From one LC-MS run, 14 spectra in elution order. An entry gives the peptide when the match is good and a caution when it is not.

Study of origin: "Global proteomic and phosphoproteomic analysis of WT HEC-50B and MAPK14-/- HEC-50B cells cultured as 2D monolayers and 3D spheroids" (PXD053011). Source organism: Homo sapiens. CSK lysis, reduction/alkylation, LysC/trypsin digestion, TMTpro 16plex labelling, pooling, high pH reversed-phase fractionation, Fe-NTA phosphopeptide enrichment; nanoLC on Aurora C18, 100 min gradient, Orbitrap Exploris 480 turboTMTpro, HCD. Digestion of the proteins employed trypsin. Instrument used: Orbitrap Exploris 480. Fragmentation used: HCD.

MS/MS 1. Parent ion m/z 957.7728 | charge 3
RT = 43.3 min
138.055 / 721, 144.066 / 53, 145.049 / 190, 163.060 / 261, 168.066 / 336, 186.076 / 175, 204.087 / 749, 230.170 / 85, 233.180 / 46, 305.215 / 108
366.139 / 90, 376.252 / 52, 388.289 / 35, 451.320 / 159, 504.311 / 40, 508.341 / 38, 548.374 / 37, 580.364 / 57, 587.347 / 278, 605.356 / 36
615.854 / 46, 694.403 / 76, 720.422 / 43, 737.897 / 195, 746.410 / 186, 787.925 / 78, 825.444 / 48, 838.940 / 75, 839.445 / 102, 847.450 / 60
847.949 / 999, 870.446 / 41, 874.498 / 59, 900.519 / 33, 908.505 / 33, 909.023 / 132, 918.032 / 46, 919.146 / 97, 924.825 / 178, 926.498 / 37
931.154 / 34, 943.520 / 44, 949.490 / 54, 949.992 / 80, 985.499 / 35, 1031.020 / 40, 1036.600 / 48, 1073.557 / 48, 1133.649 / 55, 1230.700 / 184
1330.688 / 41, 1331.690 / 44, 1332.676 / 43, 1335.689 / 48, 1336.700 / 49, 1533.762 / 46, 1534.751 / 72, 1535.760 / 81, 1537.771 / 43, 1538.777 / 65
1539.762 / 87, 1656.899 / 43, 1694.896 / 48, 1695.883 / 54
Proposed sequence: [TMTpro]-N[Glycan:HexNAc2Hex6]FTMNEK[TMTpro] via the M+1 peak [good, 90%]
Interpreted peaks: 451.320 y1+ | 580.364 y2+ | 694.403 y3+ | 825.444 y4+ | 926.498 y5+ | 1073.557 y6+ | 138.055 ox HexNAc fragment | 144.066 ox HexNAc fragment | 168.066 ox HexNAc-2H2O | 186.076 ox HexNAc-H2O | 204.087 ox HexNAc | 366.139 ox HexHexNAc | 746.410 Y0++ | 847.949 Y1++ | 949.490 Y2++ | 1694.896 Y1+ | 305.215 cleaved tag | 949.992 Y2++ iso1

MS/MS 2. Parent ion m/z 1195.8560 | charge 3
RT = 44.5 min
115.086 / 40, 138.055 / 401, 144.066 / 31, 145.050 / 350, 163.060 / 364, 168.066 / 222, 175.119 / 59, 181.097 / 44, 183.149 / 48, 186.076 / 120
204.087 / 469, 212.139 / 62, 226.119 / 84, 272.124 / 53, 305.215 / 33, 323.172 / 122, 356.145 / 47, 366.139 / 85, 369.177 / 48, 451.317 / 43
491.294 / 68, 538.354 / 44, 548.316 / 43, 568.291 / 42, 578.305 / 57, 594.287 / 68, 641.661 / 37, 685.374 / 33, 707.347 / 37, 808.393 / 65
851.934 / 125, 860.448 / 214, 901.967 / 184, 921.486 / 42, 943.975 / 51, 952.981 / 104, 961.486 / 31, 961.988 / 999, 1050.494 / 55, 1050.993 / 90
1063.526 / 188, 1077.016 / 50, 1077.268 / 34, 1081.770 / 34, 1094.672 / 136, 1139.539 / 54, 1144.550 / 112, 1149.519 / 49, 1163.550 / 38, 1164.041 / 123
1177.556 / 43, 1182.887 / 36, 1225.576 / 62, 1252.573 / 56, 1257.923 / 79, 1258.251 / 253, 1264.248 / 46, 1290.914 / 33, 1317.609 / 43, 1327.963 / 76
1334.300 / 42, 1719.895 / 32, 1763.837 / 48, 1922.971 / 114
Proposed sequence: [TMTpro]-WGHNITEFQQR carrying about 1865 Da of N-glycan of unsettled composition, taking the precursor as the M+1 isotope peak [good, 90%]
Interpreted peaks: 175.119 y1+ | 578.305 y4+ | 707.347 y5+ | 808.393 y6+ | 921.486 y7+ | 491.294 b1+ | 548.316 b2+ | 685.374 b3+ | 138.055 ox HexNAc fragment | 144.066 ox HexNAc fragment | 168.066 ox HexNAc-2H2O | 186.076 ox HexNAc-H2O | 204.087 ox HexNAc | 366.139 ox HexHexNAc | 641.661 Y1+++ | 860.448 Y0++ | 961.988 Y1++ | 1063.526 Y2++ | 1144.550 Y3++ | 1225.576 Y4++ | 1719.895 Y0+ | 1922.971 Y1+ | 305.215 cleaved tag

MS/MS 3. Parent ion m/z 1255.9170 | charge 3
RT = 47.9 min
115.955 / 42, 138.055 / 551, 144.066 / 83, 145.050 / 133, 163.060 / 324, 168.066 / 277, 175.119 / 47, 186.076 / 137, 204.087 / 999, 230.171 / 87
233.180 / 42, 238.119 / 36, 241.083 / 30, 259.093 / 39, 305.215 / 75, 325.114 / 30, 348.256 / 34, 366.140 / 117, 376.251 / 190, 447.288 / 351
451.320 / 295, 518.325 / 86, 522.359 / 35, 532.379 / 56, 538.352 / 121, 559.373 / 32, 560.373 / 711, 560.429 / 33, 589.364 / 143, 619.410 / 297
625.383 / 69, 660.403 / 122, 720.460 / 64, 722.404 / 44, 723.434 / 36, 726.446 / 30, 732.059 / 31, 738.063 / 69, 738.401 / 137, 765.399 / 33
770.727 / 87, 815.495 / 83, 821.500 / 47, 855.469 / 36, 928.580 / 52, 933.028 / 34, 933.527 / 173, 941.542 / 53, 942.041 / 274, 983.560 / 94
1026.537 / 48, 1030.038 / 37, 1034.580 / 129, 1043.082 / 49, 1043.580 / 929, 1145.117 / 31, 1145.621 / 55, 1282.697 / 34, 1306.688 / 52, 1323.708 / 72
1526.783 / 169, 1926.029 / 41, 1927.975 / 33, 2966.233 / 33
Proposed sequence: [TMTpro]-AAIPSALDTNSSK[TMTpro] with an N-glycan of about 1882 Da, composition not settled, taking the precursor as the M+1 isotope peak [good, 90%]
Interpreted peaks: 451.320 y1+ | 538.352 y2+ | 625.383 y3+ | 1323.708 y10+ | 376.251 b1+ | 447.288 b2+ | 560.373 b3+ | 815.495 b6+ | 928.580 b7+ | 722.404 y4-NH3+ | 1306.688 y10-NH3+ | 726.446 b5-H2O+ | 348.256 a1+ | 532.379 a3+ | 138.055 ox HexNAc fragment | 144.066 ox HexNAc fragment | 168.066 ox HexNAc-2H2O | 186.076 ox HexNAc-H2O | 204.087 ox HexNAc | 366.140 ox HexHexNAc | 942.041 Y0++ | 1043.580 Y1++ | 1145.117 Y2++ | 305.215 cleaved tag | 1145.621 Y2++ iso1

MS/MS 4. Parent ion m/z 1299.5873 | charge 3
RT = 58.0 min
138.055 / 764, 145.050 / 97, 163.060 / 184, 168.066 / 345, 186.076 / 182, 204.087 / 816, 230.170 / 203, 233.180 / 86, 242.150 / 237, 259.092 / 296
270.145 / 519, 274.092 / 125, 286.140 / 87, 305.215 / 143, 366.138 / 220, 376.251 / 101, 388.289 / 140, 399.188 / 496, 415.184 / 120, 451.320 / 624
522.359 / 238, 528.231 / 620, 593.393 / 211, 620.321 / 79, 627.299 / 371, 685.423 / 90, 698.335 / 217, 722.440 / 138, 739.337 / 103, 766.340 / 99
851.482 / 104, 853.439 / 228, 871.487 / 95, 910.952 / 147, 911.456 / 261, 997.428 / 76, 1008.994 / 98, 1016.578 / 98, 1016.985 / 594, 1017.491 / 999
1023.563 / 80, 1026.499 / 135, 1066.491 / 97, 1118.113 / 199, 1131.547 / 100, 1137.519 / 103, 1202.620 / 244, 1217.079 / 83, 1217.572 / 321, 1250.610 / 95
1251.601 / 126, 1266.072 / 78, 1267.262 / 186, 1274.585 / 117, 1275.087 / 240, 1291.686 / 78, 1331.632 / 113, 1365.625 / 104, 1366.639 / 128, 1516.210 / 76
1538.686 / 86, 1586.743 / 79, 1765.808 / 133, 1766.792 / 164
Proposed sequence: [TMTpro]-AGPNGTLFVADAYK[TMTpro] carrying about 1865 Da of N-glycan of unsettled composition [good, 90%]
Interpreted peaks: 451.320 y1+ | 685.423 y3+ | 871.487 y5+ | 376.251 b1+ | 138.055 ox HexNAc fragment | 168.066 ox HexNAc-2H2O | 186.076 ox HexNAc-H2O | 204.087 ox HexNAc | 366.138 ox HexHexNAc | 1016.578 Y0++ | 1118.113 Y1++ | 286.140 internal-VAD | 305.215 cleaved tag

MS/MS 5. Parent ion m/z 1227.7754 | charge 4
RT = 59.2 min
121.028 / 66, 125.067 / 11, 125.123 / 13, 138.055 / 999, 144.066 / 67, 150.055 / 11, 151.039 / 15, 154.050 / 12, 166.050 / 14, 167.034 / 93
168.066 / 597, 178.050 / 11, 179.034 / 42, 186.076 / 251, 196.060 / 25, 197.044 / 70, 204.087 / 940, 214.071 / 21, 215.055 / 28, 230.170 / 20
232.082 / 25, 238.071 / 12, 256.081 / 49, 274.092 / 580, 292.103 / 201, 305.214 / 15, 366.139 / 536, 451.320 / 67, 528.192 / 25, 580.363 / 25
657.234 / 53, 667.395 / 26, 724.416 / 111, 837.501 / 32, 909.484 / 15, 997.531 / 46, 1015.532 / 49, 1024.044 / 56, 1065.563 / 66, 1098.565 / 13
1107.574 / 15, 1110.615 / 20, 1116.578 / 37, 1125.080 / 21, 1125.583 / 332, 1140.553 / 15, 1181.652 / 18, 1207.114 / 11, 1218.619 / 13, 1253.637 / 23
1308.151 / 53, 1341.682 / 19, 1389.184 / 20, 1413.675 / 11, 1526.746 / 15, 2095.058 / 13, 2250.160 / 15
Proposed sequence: [TMTpro]-N[Glycan:HexNAc5Hex6NeuAc3]SSLC[Carbamidomethyl]ALC[Carbamidomethyl]IGSEK[TMTpro] [good, 90%]
Interpreted peaks: 451.320 y1+ | 580.363 y2+ | 667.395 y3+ | 724.416 y4+ | 837.501 y5+ | 997.531 y6+ | 1110.615 y7+ | 1181.652 y8+ | 1341.682 y9+ | 138.055 ox HexNAc fragment | 144.066 ox HexNAc fragment | 168.066 ox HexNAc-2H2O | 186.076 ox HexNAc-H2O | 204.087 ox HexNAc | 274.092 ox NeuAc-H2O | 292.103 ox NeuAc | 366.139 ox HexHexNAc | 528.192 ox Hex2HexNAc | 657.234 ox HexHexNAcNeuAc | 1024.044 Y0++ | 1125.583 Y1++ | 1308.151 Y3++ | 1389.184 Y4++ | 2250.160 Y1+ | 305.214 cleaved tag

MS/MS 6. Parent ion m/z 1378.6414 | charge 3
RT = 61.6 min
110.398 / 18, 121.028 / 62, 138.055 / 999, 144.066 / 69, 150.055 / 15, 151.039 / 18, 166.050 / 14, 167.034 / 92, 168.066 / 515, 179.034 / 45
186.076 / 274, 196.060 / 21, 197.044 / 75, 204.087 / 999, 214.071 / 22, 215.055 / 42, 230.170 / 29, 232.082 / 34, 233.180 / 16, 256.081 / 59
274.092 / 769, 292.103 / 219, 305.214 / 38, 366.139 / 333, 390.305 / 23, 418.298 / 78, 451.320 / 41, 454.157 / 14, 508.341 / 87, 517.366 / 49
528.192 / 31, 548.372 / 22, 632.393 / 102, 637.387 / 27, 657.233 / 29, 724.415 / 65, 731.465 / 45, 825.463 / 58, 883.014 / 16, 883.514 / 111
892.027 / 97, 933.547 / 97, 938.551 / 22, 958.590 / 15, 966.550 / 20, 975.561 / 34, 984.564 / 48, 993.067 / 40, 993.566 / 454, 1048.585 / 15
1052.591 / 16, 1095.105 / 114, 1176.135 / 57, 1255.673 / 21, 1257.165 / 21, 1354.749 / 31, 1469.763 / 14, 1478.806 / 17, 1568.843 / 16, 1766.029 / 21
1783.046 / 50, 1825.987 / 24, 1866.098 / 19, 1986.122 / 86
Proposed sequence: [TMTpro]-IVDVNLTSEGK[TMTpro] carrying about 2351 Da of N-glycan of unsettled composition [good, 90%]
Interpreted peaks: 451.320 y1+ | 508.341 y2+ | 637.387 y3+ | 724.415 y4+ | 825.463 y5+ | 938.551 y6+ | 1052.591 y7+ | 418.298 b1+ | 517.366 b2+ | 632.393 b3+ | 731.465 b4+ | 958.590 b6+ | 390.305 a1+ | 138.055 ox HexNAc fragment | 144.066 ox HexNAc fragment | 168.066 ox HexNAc-2H2O | 186.076 ox HexNAc-H2O | 204.087 ox HexNAc | 274.092 ox NeuAc-H2O | 292.103 ox NeuAc | 366.139 ox HexHexNAc | 528.192 ox Hex2HexNAc | 657.233 ox HexHexNAcNeuAc | 892.027 Y0++ | 993.566 Y1++ | 1095.105 Y2++ | 1176.135 Y3++ | 1257.165 Y4++ | 1783.046 Y0+ | 1986.122 Y1+ | 305.214 cleaved tag

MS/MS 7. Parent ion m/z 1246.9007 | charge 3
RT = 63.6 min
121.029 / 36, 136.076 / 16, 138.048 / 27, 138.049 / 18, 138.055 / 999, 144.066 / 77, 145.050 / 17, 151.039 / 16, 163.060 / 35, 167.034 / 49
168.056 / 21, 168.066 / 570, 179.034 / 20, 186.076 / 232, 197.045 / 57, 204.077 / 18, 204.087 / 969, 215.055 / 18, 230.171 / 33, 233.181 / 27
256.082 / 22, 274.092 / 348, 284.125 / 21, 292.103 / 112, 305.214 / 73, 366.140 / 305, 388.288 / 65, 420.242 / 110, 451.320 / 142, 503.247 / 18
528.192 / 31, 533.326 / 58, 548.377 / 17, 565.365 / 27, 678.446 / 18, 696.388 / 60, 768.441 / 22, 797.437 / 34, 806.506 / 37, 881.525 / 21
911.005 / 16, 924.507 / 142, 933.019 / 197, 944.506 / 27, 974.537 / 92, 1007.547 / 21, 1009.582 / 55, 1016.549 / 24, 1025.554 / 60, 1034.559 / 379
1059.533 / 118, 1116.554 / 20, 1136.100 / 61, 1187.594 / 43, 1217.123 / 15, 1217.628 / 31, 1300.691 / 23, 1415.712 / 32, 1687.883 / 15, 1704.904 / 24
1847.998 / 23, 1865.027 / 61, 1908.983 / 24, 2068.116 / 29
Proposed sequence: [TMTpro]-DIYTFDGALN[Glycan:HexNAc3Hex6NeuAc1]K[TMTpro] via the M+1 peak [good, 90%]
Interpreted peaks: 451.320 y1+ | 565.365 y2+ | 678.446 y3+ | 806.506 y5+ | 420.242 b1+ | 533.326 b2+ | 696.388 b3+ | 797.437 b4+ | 944.506 b5+ | 1059.533 b6+ | 1116.554 b7+ | 1187.594 b8+ | 138.055 ox HexNAc fragment | 144.066 ox HexNAc fragment | 168.066 ox HexNAc-2H2O | 186.076 ox HexNAc-H2O | 204.087 ox HexNAc | 274.092 ox NeuAc-H2O | 292.103 ox NeuAc | 366.140 ox HexHexNAc | 528.192 ox Hex2HexNAc | 933.019 Y0++ | 1034.559 Y1++ | 1136.100 Y2++ | 1217.123 Y3++ | 1865.027 Y0+ | 2068.116 Y1+ | 136.076 imm Y | 305.214 cleaved tag | 1217.628 Y3++ iso1

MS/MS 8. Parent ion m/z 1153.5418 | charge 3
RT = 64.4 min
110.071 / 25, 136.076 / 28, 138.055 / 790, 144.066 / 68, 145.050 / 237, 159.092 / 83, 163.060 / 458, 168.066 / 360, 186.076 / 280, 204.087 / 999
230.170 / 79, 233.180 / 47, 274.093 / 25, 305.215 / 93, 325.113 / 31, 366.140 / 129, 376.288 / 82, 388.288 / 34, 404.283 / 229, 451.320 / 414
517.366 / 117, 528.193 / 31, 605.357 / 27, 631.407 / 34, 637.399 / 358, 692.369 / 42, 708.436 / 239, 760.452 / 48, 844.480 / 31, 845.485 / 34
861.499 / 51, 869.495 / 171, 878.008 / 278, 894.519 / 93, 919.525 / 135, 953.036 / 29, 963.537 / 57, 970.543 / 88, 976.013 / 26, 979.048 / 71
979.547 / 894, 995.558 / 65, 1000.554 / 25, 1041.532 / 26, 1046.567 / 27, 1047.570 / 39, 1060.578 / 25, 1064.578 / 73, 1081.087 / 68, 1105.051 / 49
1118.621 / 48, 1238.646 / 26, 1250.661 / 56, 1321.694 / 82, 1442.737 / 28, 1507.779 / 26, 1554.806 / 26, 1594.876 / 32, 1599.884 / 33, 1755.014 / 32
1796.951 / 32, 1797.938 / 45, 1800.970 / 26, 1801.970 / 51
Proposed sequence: [TMTpro]-VIN[Glycan:HexNAc2Hex8]ETWAWK[TMTpro] via the M+1 peak [good, 90%]
Interpreted peaks: 451.320 y1+ | 637.399 y2+ | 708.436 y3+ | 894.519 y4+ | 995.558 y5+ | 1238.646 y7+ | 404.283 b1+ | 517.366 b2+ | 631.407 b3+ | 760.452 b4+ | 861.499 b5+ | 1047.570 b6+ | 1118.621 b7+ | 844.480 b5-NH3+ | 376.288 a1+ | 138.055 ox HexNAc fragment | 144.066 ox HexNAc fragment | 168.066 ox HexNAc-2H2O | 186.076 ox HexNAc-H2O | 204.087 ox HexNAc | 366.140 ox HexHexNAc | 528.193 ox Hex2HexNAc | 878.008 Y0++ | 979.547 Y1++ | 1081.087 Y2++ | 1755.014 Y0+ | 159.092 imm W | 305.215 cleaved tag | 845.485 b5-NH3+ iso1

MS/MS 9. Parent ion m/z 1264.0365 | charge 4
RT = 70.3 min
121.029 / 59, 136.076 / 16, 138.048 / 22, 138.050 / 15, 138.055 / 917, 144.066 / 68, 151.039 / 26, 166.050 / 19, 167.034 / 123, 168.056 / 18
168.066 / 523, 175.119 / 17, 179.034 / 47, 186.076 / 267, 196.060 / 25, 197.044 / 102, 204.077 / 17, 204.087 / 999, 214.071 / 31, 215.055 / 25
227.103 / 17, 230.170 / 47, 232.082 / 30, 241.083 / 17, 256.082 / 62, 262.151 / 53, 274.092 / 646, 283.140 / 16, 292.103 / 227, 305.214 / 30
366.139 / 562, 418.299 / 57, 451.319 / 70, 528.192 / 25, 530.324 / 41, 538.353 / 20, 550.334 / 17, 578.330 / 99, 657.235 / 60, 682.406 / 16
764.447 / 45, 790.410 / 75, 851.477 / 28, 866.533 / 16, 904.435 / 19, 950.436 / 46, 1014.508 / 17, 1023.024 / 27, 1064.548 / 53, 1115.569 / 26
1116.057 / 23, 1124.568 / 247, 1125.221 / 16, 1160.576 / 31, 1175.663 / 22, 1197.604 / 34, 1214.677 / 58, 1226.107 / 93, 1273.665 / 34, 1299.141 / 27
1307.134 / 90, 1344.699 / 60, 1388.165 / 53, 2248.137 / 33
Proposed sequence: [TMTpro]-LC[Carbamidomethyl]PDC[Carbamidomethyl]PLLAPLN[Glycan:HexNAc5Hex6Fuc1NeuAc3]DSR via the M+1 peak [good, 90%]
Interpreted peaks: 175.119 y1+ | 262.151 y2+ | 418.299 b1+ | 578.330 b2+ | 790.410 b4+ | 950.436 b5+ | 1160.576 b7+ | 1273.665 b8+ | 1344.699 b9+ | 550.334 a2+ | 138.055 ox HexNAc fragment | 144.066 ox HexNAc fragment | 168.066 ox HexNAc-2H2O | 186.076 ox HexNAc-H2O | 204.087 ox HexNAc | 274.092 ox NeuAc-H2O | 292.103 ox NeuAc | 366.139 ox HexHexNAc | 528.192 ox Hex2HexNAc | 657.235 ox HexHexNAcNeuAc | 1023.024 Y0++ | 1124.568 Y1++ | 1197.604 Y1+Fuc++ | 1226.107 Y2++ | 1299.141 Y2+Fuc++ | 1307.134 Y3++ | 1388.165 Y4++ | 2248.137 Y1+ | 305.214 cleaved tag

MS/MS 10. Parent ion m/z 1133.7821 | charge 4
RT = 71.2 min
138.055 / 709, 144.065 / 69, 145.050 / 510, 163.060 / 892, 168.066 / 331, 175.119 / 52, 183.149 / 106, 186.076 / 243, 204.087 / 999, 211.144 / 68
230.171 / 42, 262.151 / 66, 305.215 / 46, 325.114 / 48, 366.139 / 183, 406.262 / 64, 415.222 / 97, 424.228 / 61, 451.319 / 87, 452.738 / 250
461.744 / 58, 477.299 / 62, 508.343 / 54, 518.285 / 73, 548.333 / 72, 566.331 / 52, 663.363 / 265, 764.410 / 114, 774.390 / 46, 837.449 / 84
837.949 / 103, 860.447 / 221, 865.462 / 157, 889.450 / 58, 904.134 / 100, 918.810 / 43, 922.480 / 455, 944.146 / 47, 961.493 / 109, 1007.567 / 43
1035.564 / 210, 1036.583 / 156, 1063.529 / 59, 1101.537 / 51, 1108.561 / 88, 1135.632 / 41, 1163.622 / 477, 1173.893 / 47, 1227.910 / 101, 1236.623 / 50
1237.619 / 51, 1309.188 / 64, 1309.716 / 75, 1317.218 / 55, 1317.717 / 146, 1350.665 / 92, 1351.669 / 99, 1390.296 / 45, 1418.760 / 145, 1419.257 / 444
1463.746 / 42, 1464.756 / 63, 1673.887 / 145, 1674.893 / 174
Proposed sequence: [TMTpro]-TAADTTGLQPILNQFTPANISR with an N-glycan of about 1899 Da, composition not settled [good, 90%]
Interpreted peaks: 175.119 y1+ | 262.151 y2+ | 406.262 b1+ | 477.299 b2+ | 548.333 b3+ | 663.363 b4+ | 764.410 b5+ | 865.462 b6+ | 922.480 b7+ | 1035.564 b8+ | 1163.622 b9+ | 1007.567 a8+ | 1135.632 a9+ | 138.055 ox HexNAc fragment | 144.065 ox HexNAc fragment | 168.066 ox HexNAc-2H2O | 186.076 ox HexNAc-H2O | 204.087 ox HexNAc | 366.139 ox HexHexNAc | 1317.218 Y0++ | 1418.760 Y1++ | 183.149 internal-PI-CO | 211.144 internal-PI | 566.331 internal-PILNQ | 305.215 cleaved tag | 1317.717 Y0++ iso1 | 1419.257 Y1++ iso1

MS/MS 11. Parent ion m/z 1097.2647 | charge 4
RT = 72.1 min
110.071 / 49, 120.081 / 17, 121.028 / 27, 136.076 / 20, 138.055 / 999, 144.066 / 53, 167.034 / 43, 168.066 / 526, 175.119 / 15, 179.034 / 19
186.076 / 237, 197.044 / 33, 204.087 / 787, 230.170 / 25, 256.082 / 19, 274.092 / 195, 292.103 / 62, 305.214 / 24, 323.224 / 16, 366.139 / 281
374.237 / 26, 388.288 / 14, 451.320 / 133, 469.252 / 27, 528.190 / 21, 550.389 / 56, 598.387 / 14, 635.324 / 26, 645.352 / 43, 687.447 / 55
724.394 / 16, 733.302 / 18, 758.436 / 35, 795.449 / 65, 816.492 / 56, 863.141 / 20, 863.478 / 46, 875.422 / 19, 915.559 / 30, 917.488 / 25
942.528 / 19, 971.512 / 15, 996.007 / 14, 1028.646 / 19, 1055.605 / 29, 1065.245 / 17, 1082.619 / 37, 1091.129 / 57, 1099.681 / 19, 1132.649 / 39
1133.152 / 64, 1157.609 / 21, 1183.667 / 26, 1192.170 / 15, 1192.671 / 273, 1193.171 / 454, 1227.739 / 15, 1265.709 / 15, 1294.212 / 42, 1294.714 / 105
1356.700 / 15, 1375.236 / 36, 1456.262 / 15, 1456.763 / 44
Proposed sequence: [TMTpro]-TNSTFVQALVEHVK[TMTpro] carrying about 2205 Da of N-glycan of unsettled composition [good, 90%]
Interpreted peaks: 451.320 y1+ | 550.389 y2+ | 687.447 y3+ | 816.492 y4+ | 915.559 y5+ | 1028.646 y6+ | 1099.681 y7+ | 1227.739 y8+ | 138.055 ox HexNAc fragment | 144.066 ox HexNAc fragment | 168.066 ox HexNAc-2H2O | 186.076 ox HexNAc-H2O | 204.087 ox HexNAc | 274.092 ox NeuAc-H2O | 292.103 ox NeuAc | 366.139 ox HexHexNAc | 528.190 ox Hex2HexNAc | 795.449 Y1+++ | 863.141 Y2+++ | 1091.129 Y0++ | 1192.671 Y1++ | 1294.212 Y2++ | 1375.236 Y3++ | 1456.262 Y4++ | 110.071 imm H | 120.081 imm F | 305.214 cleaved tag | 863.478 Y2+++ iso1 | 1193.171 Y1++ iso1 | 1294.714 Y2++ iso1 | 1456.763 Y4++ iso1

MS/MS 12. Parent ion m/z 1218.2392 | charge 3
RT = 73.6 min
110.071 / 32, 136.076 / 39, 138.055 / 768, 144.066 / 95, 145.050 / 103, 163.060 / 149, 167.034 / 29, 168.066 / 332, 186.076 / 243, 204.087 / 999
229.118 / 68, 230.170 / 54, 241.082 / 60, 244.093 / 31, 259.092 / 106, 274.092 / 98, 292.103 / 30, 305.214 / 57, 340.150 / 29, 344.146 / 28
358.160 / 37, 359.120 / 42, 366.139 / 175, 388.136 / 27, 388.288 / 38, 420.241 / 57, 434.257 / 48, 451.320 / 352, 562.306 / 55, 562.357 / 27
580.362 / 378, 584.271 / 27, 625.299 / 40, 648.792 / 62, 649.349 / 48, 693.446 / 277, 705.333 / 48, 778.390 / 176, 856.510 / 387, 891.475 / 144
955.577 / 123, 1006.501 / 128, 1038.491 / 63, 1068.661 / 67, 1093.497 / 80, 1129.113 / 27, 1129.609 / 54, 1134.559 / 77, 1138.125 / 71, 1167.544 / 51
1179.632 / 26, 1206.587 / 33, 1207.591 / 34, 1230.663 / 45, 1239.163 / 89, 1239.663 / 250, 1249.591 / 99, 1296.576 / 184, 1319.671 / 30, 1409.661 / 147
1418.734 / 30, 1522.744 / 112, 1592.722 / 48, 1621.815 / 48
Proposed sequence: no confident match

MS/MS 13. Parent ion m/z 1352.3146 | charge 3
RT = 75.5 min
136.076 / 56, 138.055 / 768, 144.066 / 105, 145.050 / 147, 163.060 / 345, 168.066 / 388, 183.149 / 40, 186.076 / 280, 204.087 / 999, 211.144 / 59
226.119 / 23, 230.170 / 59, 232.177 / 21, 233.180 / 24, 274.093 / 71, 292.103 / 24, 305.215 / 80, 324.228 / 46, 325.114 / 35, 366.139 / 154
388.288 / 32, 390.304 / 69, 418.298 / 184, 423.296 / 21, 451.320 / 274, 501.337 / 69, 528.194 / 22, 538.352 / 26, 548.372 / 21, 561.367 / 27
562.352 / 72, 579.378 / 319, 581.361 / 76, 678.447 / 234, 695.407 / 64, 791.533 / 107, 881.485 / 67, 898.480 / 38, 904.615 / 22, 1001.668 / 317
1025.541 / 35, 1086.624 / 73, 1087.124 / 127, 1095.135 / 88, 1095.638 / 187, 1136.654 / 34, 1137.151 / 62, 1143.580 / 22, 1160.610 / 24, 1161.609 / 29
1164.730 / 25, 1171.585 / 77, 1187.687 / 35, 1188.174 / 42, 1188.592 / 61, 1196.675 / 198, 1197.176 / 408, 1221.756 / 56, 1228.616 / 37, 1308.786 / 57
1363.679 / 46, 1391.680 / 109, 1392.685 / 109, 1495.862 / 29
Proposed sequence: [TMTpro]-IYNWSGYPLLVQK[TMTpro] plus an N-glycan near 1865 Da; its composition is open, taking the precursor as the M+1 isotope peak [good, 90%]
Interpreted peaks: 451.320 y1+ | 579.378 y2+ | 678.447 y3+ | 791.533 y4+ | 904.615 y5+ | 1001.668 y6+ | 501.337 y6++ | 1164.730 y7+ | 1221.756 y8+ | 1308.786 y9+ | 418.298 b1+ | 581.361 b2+ | 695.407 b3+ | 881.485 b4+ | 1025.541 b6+ | 1188.592 b7+ | 561.367 y2-H2O+ | 562.352 y2-NH3+ | 390.304 a1+ | 1160.610 a7+ | 138.055 ox HexNAc fragment | 144.066 ox HexNAc fragment | 168.066 ox HexNAc-2H2O | 186.076 ox HexNAc-H2O | 204.087 ox HexNAc | 366.139 ox HexHexNAc | 528.194 ox Hex2HexNAc | 1095.135 Y0++ | 1196.675 Y1++ | 183.149 internal-PL-CO | 211.144 internal-PL | 324.228 internal-PLL | 423.296 internal-PLLV | 136.076 imm Y | 305.215 cleaved tag | 1095.638 Y0++ iso1 | 1161.609 a7+ iso1 | 1197.176 Y1++ iso1

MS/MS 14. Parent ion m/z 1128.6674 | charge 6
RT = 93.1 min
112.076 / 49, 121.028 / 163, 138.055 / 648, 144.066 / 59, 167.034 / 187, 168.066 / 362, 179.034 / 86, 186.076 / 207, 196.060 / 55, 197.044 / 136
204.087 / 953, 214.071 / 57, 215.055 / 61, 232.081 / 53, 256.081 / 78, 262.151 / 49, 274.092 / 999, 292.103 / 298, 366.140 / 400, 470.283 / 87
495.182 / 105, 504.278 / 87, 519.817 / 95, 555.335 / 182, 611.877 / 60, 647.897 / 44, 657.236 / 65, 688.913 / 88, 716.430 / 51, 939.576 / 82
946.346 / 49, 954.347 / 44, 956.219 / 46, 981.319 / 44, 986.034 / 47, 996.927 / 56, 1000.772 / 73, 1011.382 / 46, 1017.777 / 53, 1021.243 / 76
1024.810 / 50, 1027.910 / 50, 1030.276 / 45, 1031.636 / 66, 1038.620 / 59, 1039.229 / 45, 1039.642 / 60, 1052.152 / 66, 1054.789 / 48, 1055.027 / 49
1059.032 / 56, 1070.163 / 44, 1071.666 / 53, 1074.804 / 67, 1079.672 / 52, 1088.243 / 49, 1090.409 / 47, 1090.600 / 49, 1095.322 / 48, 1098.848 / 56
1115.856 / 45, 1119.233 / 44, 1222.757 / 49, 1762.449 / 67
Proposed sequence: unknown